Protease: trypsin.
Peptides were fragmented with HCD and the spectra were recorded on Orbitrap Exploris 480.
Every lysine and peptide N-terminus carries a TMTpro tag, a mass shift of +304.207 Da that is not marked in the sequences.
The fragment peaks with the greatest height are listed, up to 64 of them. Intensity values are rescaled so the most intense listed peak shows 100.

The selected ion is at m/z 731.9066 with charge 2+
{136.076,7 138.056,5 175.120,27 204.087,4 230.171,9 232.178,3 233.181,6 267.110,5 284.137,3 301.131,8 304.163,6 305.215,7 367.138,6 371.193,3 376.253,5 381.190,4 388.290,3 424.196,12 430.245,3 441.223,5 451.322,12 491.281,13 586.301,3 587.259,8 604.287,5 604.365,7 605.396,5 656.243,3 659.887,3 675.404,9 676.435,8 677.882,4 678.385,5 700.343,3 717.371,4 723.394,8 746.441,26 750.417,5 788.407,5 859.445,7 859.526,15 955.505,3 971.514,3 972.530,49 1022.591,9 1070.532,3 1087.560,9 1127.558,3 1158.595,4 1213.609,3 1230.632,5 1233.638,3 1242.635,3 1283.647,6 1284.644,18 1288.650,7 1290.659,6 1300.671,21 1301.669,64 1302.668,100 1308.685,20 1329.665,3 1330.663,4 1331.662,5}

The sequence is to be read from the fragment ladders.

The precursor at m/z 731.9066, charge 2+, has a neutral mass of 1461.799 Da.

y ions, from the C-terminus, starting at water plus a proton (19.018):
y1 175.120: +156.102 = R
y2 304.163: +129.043 = E
y3 441.223: +137.060 = H
y4 604.287: +163.064 = Y
y5 717.371: +113.084 = L/I
y6 788.407: +71.036 = A
y7 859.445: +71.038 = A
y8 972.530: +113.085 = L/I
y9 1087.560: +115.030 = D
Between the last y ion and the whole peptide (MH+): 375.25 = A with the terminal +304.21

For the b series, read from the N-terminus and start from a proton (1.007):
b1 376.253: +375.246 = A with the terminal +304.21
b2 491.281: +115.028 = D
b3 604.365: +113.084 = L/I
b4 675.404: +71.039 = A
b5 746.441: +71.037 = A
b6 859.526: +113.085 = L/I
b7 1022.591: +163.065 = Y
The whole peptide (MH+ - H2O) lies 422.20 above the last b ion, matching unidentified residues

Assigned peptide ADLAAIYHER, theoretical mass 1461.790 Da. These steps cannot tell L from I.

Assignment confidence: confident
Peak labels:
175.12  y1
304.16  y2
441.22  y3
604.29  y4
717.37  y5
788.41  y6
859.45  y7
972.53  y8
1087.56  y9
376.25  b1
491.28  b2
604.37  b3
675.40  b4
746.44  b5
859.53  b6
1022.59  b7
424.20  y3-NH3
587.26  y4-NH3
700.34  y5-NH3
955.51  y8-NH3
1070.53  y9-NH3
723.39  parent-NH3++
371.19  DLAA internal
136.08  immonium Y
305.22  cleaved tag